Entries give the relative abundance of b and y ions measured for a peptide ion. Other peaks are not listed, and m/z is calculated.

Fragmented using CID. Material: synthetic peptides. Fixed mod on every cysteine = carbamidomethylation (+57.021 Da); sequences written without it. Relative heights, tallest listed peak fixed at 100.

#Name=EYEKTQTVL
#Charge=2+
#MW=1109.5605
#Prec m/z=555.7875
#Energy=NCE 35
'490.2402','100'[b8²⁺] '689.4192','20'[y6] '818.4618','20'[y7] '231.1703','17'[y2] '880.4047','17'[b7] '332.2180','13'[y3]
'440.7060','13'[b7²⁺] '979.4731','13'[b8] '275.6290','10'[b4²⁺] '326.1529','10'[b5²⁺] '779.3570','10'[b6] '293.1132','7'[b2]
'460.2766','7'[y4]

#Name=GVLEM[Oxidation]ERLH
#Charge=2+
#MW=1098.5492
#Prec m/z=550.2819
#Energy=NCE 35
'472.2369','100'[y7²⁺] '944.4870','69'[b8] '701.3399','35'[y5] '472.7471','33'[b8²⁺] '830.3825','33'[y6] '425.2619','24'[y3]
'416.2051','21'[b7²⁺] '831.4029','19'[b7] '943.4666','12'[y7] '270.1812','11'[b3] '156.0768','7'[y1] '269.1608','7'[y2]
'399.2238','7'[b4] '521.7711','7'[y8²⁺] '675.3018','6'[b6] '351.1736','5'[y5²⁺] '554.3045','4'[y4] '157.0972','1'[b2]

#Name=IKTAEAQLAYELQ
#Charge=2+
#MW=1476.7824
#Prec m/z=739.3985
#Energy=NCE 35
'1331.7206','100'[b12] '926.5306','91'[b9] '855.4935','80'[b8] '1089.5939','76'[b10] '666.3639','72'[b12²⁺] '1218.6365','71'[b11]
'552.2664','58'[y4] '623.3035','42'[y5] '609.8219','36'[b11²⁺] '614.3508','30'[b6] '260.1605','27'[y2] '935.4833','21'[y8]
'864.4462','19'[y7] '543.3137','14'[b5] '682.8564','13'[y12²⁺] '1236.6107','13'[y11] '389.2031','10'[y3] '545.3006','10'[b10²⁺]
'242.1863','7'[b2] '1064.5259','6'[y9] '414.2711','5'[b4] '742.4094','4'[b7] '343.2340','2'[b3] '371.7083','2'[b7²⁺]
'463.7689','2'[b9²⁺] '1135.5630','2'[y10] '428.2504','1'[b8²⁺]

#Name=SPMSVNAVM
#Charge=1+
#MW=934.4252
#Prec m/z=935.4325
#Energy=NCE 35
'786.3815','100'[b8] '751.3477','47'[y7] '687.3130','41'[b7] '502.2330','9'[b5] '616.2759','9'[b6] '620.3073','6'[y6]
'316.1326','5'[b3] '403.1646','2'[b4] '434.2068','2'[y4] '533.2752','2'[y5] '848.4005','2'[y8]

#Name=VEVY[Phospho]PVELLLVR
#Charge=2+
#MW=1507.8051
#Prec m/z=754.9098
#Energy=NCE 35
'938.6033','100'[y8] '640.8543','97'[y10²⁺] '571.2164','39'[b4] '1181.6329','25'[y9] '387.2714','15'[y3] '613.4396','13'[y5]
'1122.5482','12'[b9] '500.3555','11'[y4] '742.4822','11'[y6] '705.3756','10'[y11²⁺] '1280.7014','10'[y10] '328.1867','8'[b3]
'591.3201','7'[y9²⁺] '668.2691','7'[b5] '896.3801','7'[b7] '1009.4642','7'[b8] '1235.6323','7'[b10] '229.1183','6'[b2]
'274.1874','6'[y2] '1334.7007','6'[b11] '841.5505','4'[y7] '767.3375','3'[b6] '469.8053','2'[y8²⁺]